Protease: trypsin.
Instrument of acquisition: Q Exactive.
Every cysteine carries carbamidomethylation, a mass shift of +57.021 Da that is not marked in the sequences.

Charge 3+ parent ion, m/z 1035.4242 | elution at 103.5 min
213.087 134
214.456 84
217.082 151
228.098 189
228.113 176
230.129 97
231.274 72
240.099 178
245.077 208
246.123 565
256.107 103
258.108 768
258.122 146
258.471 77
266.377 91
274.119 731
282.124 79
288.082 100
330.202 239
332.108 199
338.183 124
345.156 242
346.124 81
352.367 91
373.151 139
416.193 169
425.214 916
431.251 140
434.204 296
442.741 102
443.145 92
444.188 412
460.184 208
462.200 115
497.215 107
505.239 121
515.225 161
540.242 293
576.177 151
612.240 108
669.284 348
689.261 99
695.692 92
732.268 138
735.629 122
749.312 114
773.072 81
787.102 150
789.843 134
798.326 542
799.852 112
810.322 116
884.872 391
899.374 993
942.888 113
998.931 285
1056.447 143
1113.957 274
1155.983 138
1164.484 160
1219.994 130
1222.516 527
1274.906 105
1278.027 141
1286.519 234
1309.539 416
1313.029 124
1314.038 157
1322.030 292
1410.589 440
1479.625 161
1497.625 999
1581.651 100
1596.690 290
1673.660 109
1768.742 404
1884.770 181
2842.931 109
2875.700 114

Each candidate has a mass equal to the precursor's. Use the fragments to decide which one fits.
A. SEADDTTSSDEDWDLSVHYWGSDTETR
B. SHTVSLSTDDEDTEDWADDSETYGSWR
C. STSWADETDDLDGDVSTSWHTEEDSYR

Best fit: C
Matching b and y ions: 1 for A, 2 for B and 21 for C.

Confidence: 0.99
Fragment assignments: 217.082 = int TD | 230.129 = int WA-CO | 245.077 = int DE | 246.123 = int SW-CO | 256.107 = int SW-H2O | 258.108 = b3-H2O | 258.122 = int WA | 274.119 = int SW | 288.082 = int DGD | 332.108 = int TDD | 338.183 = y2 | 345.156 = int SWA | 346.124 = int DET | 373.151 = int WAD | 425.214 = y3 | 434.204 = a4 | 444.188 = b4-H2O | 460.184 = int SWAD | 462.200 = b4 | 515.225 = b5-H2O | 540.242 = y4 | 669.284 = y5 | 749.312 = y12++ | 789.843 = y13-H2O++ | 798.326 = y6 | 884.872 = y15++ | 899.374 = y7 | 998.931 = y17++ | 1056.447 = y18++ | 1113.957 = y19++ | 1164.484 = y20++ | 1219.994 = y21-H2O++ | 1222.516 = y9 | 1286.519 = y22++ | 1309.539 = y10 | 1313.029 = y23-H2O++ | 1322.030 = y23++ | 1410.589 = y11 | 1479.625 = y12-H2O | 1497.625 = y12 | 1596.690 = y13 | 1768.742 = y15